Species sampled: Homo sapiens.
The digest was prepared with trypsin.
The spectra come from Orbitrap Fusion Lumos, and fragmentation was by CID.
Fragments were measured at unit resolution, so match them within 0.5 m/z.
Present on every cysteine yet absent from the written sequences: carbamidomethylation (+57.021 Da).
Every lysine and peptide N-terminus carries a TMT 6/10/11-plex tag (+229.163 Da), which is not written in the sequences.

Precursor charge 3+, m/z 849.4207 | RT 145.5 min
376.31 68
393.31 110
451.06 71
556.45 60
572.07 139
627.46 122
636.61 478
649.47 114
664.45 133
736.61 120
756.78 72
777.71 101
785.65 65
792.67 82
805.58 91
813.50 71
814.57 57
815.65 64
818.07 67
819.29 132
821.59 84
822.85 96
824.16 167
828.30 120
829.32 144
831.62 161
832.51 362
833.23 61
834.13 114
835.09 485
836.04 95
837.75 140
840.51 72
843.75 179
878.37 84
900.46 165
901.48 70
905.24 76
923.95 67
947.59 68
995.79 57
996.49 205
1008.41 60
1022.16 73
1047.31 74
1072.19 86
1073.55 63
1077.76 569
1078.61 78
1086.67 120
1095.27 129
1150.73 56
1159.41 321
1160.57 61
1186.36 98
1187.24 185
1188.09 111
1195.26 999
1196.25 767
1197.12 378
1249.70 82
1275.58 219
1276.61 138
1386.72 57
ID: YYGGTEFIDELETLCQK, carrying a sodium ion in place of a proton (+21.982 Da) at an undetermined site [90%]
Protein's organism: Homo sapiens
Precursor neutral mass: 2545.240 Da
Explained peaks: 376.31 y1 | 393.31 b1 | 556.45 b2 | 572.07 y7 2+ or b8-H2O 2+ | 627.46 y8-H2O 2+ | 636.61 y8 2+ | 664.45 y3 | 777.71 y4 | 824.16 y11 2+ | 835.09 b12 2+ | 843.75 precursor-H2O 3+ | 878.37 y5 | 900.46 b6 | 901.48 b6 isotope | 1022.16 b15 2+ | 1077.76 y16 2+ | 1275.58 b9 | 1276.61 b9 isotope | 1386.72 y9